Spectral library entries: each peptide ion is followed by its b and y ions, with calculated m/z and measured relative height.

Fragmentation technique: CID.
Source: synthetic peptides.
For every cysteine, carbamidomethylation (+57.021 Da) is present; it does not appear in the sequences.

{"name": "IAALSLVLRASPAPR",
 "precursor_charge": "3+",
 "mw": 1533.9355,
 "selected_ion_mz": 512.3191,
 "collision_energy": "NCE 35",
 "x": [675.914, 583.854, 440.262, 711.433, 548.348, 469.313, 640.396, 540.338, 483.796, 185.128, 256.166, 598.331, 377.720, 434.262, 369.250, 527.294, 456.282, 569.366, 668.434, 220.634, 781.518, 343.209, 1008.656, 1095.688, 272.172, 264.150, 596.874, 937.619, 754.432, 504.832, 175.119, 867.516, 172.108, 966.584],
 "y": [100, 20, 16, 14, 11, 10, 10, 9, 8, 6, 4, 4, 3, 3, 3, 2, 2, 1, 1, 1, 1, 1, 1, 1, 1, 1, 1, 1, 1, 1, 1, 1, 1, 1],
 "annotation": ["y13++", "y11++", "y4", "y14++", "b11++", "b9++", "y12++", "y10++", "y9++", "b2", "b3", "y6", "y7++", "y8++", "b4", "y5", "b5", "b6", "b7", "y4++", "b8", "y3", "b10", "b11", "y2", "y5++", "b12++", "b9", "y7", "b10++", "y1", "y8", "y3++", "y9"]}

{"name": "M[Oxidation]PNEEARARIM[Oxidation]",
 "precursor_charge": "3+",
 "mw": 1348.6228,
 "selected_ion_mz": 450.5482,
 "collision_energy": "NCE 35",
 "x": [367.211, 601.801, 553.275, 496.253, 431.732, 617.224, 331.692, 506.276, 592.796, 488.181, 166.053, 245.095, 359.138, 279.137, 435.238, 536.254, 733.414, 662.377, 458.203, 218.123, 688.261, 915.399],
 "y": [100, 47, 31, 15, 13, 11, 9, 4, 3, 3, 3, 3, 3, 3, 3, 2, 1, 1, 1, 1, 1, 1],
 "annotation": ["y6++", "y10++", "y9++", "y8++", "y7++", "b5", "y5++", "y4", "b10++", "b4", "y1", "b2", "b3", "y2", "y3", "b9++", "y6", "y5", "b8++", "y3++", "b6", "b8"]}

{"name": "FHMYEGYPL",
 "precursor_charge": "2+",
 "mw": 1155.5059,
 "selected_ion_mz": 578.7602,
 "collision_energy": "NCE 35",
 "x": [928.366, 229.155, 513.213, 708.281, 449.239, 765.302, 392.218, 416.175, 464.687, 872.386, 285.135, 741.345, 505.226, 383.155, 1025.419],
 "y": [100, 49, 15, 3, 2, 1, 1, 1, 1, 1, 1, 1, 1, 1, 1],
 "annotation": ["b7", "y2", "b8++", "b5", "y4", "b6", "y3", "b3", "b7++", "y7", "b2", "y6", "y8++", "b6++", "b8"]}

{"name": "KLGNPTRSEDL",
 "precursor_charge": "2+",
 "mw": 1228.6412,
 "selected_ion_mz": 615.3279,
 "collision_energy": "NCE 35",
 "x": [549.781, 817.405, 988.469, 1101.553, 492.267, 510.303, 551.280, 413.251, 931.448, 242.186, 720.352, 466.228, 767.452, 299.208, 983.527, 494.738, 409.206, 247.129, 463.203, 427.746, 384.230, 854.484, 1098.554, 310.156, 376.171, 619.305, 306.179],
 "y": [100, 49, 41, 28, 16, 12, 11, 6, 6, 4, 4, 4, 3, 3, 2, 2, 2, 2, 2, 1, 1, 1, 1, 1, 1, 1, 1],
 "annotation": ["b10++", "y7", "y9", "y10", "b9++", "b5", "y10++", "b4", "y8", "b2", "y6", "y8++", "b7", "b3", "b9", "y9++", "y7++", "y2", "y4", "b8++", "b7++", "b8", "b10", "y5++", "y3", "y5", "b6++"]}

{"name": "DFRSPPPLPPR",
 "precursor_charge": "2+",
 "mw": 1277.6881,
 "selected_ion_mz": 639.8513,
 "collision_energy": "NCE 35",
 "x": [582.338, 773.467, 860.499, 910.478, 419.204, 508.804, 506.236, 369.224, 676.414, 603.289, 579.361, 387.237, 338.711, 504.269, 1104.584, 272.172, 482.309, 263.103, 399.201, 1007.531, 430.753, 290.184, 700.341, 302.148, 1016.600, 1163.668],
 "y": [100, 8, 6, 4, 3, 2, 2, 2, 1, 1, 1, 1, 1, 1, 1, 1, 1, 1, 1, 1, 1, 1, 1, 1, 1, 1],
 "annotation": ["y10++", "y7", "y8", "b8", "b3", "y9++", "b4", "y3", "y6", "b5", "y5", "y7++", "y6++", "b9++", "b10", "y2", "y4", "b2", "b7++", "b9", "y8++", "y5++", "b6", "b5++", "y9", "y10"]}

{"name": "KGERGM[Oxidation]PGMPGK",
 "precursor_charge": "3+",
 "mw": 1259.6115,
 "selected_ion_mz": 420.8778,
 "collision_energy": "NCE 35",
 "x": [415.203, 566.766, 489.249, 557.760, 480.723, 538.255, 301.187, 147.113, 473.733, 586.302, 338.166, 186.124, 528.289, 315.166, 293.655, 529.250, 432.228, 675.324, 367.172, 204.134, 245.128, 733.337, 960.439, 158.087, 151.097, 829.398, 236.137],
 "y": [100, 100, 24, 9, 8, 7, 6, 4, 3, 3, 3, 2, 1, 1, 1, 1, 1, 1, 1, 1, 1, 1, 1, 1, 1, 1, 1],
 "annotation": ["b8++", "y11++", "y5", "b11++", "b9++", "y10++", "y3", "y1", "y9++", "y6", "b6++", "b2", "b5", "b3", "y6++", "b10++", "y4", "b6", "y7++", "y2", "y5++", "y7", "b9", "b3++", "y3++", "b8", "b4++"]}

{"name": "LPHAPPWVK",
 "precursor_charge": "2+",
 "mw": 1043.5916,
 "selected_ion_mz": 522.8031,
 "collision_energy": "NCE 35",
 "x": [417.735, 626.366, 466.261, 697.403, 419.240, 834.462, 348.203, 246.181, 898.493, 211.144, 799.425, 449.750, 400.216, 349.205, 432.261, 210.124, 516.293, 529.313, 613.346, 931.515, 265.160, 147.113, 307.176],
 "y": [100, 12, 6, 5, 4, 3, 2, 2, 2, 1, 1, 1, 1, 1, 1, 1, 1, 1, 1, 1, 1, 1, 1],
 "annotation": ["y7++", "y5", "y8++", "y6", "b4", "y7", "b3", "y2", "b8", "b2", "b7", "b8++", "b7++", "y6++", "y3", "b4++", "b5", "y4", "b6", "y8", "y4++", "y1", "b6++"]}

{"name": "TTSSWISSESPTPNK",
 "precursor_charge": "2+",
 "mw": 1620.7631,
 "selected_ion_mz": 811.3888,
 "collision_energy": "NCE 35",
 "x": [946.448, 1059.532, 643.341, 859.416, 556.309, 358.208, 1264.569, 710.341, 1245.611, 772.384, 1066.469, 676.330, 979.437, 563.246, 1419.675, 1332.643, 763.362, 623.309, 1475.665, 459.256, 850.394, 530.269, 377.167, 261.156, 1163.521, 290.135, 430.211, 1361.622, 1520.723],
 "y": [100, 57, 41, 30, 25, 23, 18, 12, 12, 12, 12, 12, 10, 7, 7, 7, 6, 6, 4, 3, 2, 1, 1, 1, 1, 1, 1, 1, 1],
 "annotation": ["y9", "y10", "y6", "y8", "y5", "y3", "b12", "y13++", "y11", "y7", "b10", "b6", "b9", "b5", "y13", "y12", "b7", "y11++", "b14", "y4", "b8", "y10++", "b4", "y2", "b11", "b3", "y8++", "b13", "y14"]}

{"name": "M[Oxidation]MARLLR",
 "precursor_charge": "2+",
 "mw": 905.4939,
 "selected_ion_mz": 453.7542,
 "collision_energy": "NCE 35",
 "x": [732.390, 175.119, 314.716, 401.287, 759.466, 619.305, 279.083, 279.198, 366.698, 288.203, 380.237, 506.221, 628.425, 350.120, 557.388, 310.156, 253.614],
 "y": [100, 83, 28, 19, 16, 16, 11, 11, 11, 10, 9, 8, 5, 5, 4, 4, 2],
 "annotation": ["b6", "y1", "y5++", "y3", "y6", "b5", "b2", "y4++", "b6++", "y2", "y6++", "b4", "y5", "b3", "y4", "b5++", "b4++"]}

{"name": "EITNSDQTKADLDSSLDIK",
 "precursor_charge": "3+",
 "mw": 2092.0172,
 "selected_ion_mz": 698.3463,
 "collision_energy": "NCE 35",
 "x": [925.953, 777.399, 662.372, 875.429, 818.407, 774.891, 890.483, 653.348, 575.340, 602.825, 1005.510, 759.850, 917.421, 260.197, 488.308, 658.820, 445.745, 375.224, 1076.547, 602.278, 716.334, 538.777, 509.246, 717.378, 544.765, 545.257, 503.259, 660.284, 243.134, 859.908, 982.495, 973.963, 344.182, 889.390, 788.342, 288.174, 803.366, 458.225, 1088.522, 1017.485, 389.203, 1203.549, 1316.633, 1204.642, 1635.807],
 "y": [100, 74, 37, 31, 28, 24, 24, 18, 16, 15, 15, 13, 10, 10, 9, 8, 8, 8, 7, 6, 5, 5, 5, 5, 5, 5, 5, 5, 4, 3, 3, 3, 2, 2, 2, 2, 2, 2, 1, 1, 1, 1, 1, 1, 1],
 "annotation": ["y17++", "y7", "y6", "y16++", "y15++", "y14++", "y8", "y12++", "y5", "y11++", "y9", "b14++", "b17++", "y2", "y4", "b12++", "y8++", "y3", "y10", "b11++", "b13++", "y10++", "b9++", "y13++", "b10++", "b5", "y9++", "b6", "b2", "b16++", "y18++", "b18++", "b3", "b8", "b7", "y5++", "b15++", "b4", "b10", "b9", "y7++", "b11", "b12", "y11", "y15"]}

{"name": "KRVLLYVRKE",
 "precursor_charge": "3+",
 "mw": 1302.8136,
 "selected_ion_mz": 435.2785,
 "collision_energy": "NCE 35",
 "x": [531.325, 694.388, 347.698, 578.888, 588.367, 387.255, 305.724, 497.356, 610.440, 514.840, 404.240, 285.203, 384.272, 266.166, 148.060, 249.182, 510.316, 807.472, 276.155, 773.503, 460.782, 432.257, 872.572, 192.640, 216.632, 920.556, 143.105, 1019.625, 1028.673],
 "y": [100, 89, 80, 44, 41, 31, 31, 29, 29, 24, 23, 20, 19, 15, 14, 11, 10, 9, 6, 5, 2, 1, 1, 1, 1, 1, 1, 1, 1],
 "annotation": ["y4", "y5", "y5++", "b9++", "y9++", "b6++", "b5++", "b4", "b5", "b8++", "y6++", "b2", "b3", "y4++", "y1", "b4++", "y8++", "y6", "y2", "b6", "y7++", "y3", "b7", "b3++", "y3++", "y7", "b2++", "y8", "b8"]}

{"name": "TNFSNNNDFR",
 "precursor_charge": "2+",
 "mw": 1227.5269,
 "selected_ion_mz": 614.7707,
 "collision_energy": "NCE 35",
 "x": [866.375, 1013.444, 322.187, 507.225, 907.354, 779.343, 216.098, 363.166, 665.300, 551.257, 564.241, 564.247, 437.214, 450.198, 678.284, 792.327, 175.119, 1054.422, 390.175, 1127.486, 333.154],
 "y": [100, 95, 60, 55, 43, 42, 35, 30, 25, 18, 17, 17, 13, 10, 3, 3, 2, 2, 1, 1, 1],
 "annotation": ["y7", "y8", "y2", "y8++", "b8", "y6", "b2", "b3", "y5", "y4", "b5", "y9++", "y3", "b4", "b6", "b7", "y1", "b9", "y6++", "y9", "y5++"]}

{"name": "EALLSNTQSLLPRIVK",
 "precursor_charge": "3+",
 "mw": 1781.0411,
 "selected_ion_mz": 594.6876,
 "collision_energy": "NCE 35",
 "x": [678.404, 734.946, 634.888, 791.488, 577.866, 363.255, 463.313, 527.343, 314.171, 306.713, 427.255, 201.087, 725.503, 514.287, 612.419, 827.007, 712.399, 515.366, 419.797, 729.378, 818.475, 1057.552, 628.330, 1154.726, 258.187, 768.941, 359.265, 925.619, 838.587, 246.181, 857.436, 1170.636, 944.468, 1053.678, 180.136, 1355.801],
 "y": [100, 23, 19, 9, 4, 1, 1, 1, 1, 1, 1, 1, 1, 1, 1, 1, 1, 1, 1, 1, 1, 1, 1, 1, 1, 1, 1, 1, 1, 1, 1, 1, 1, 1, 1, 1],
 "annotation": ["y12++", "y13++", "y11++", "y14++", "y10++", "y6++", "y8++", "y9++", "b3", "y5++", "b4", "b2", "y6", "b5", "y5", "y15++", "b13++", "y4", "y7++", "b7", "b15++", "b10", "b6", "y10", "y4++", "b14++", "y3", "y8", "y7", "y2", "b8", "b11", "b9", "y9", "y3++", "y12"]}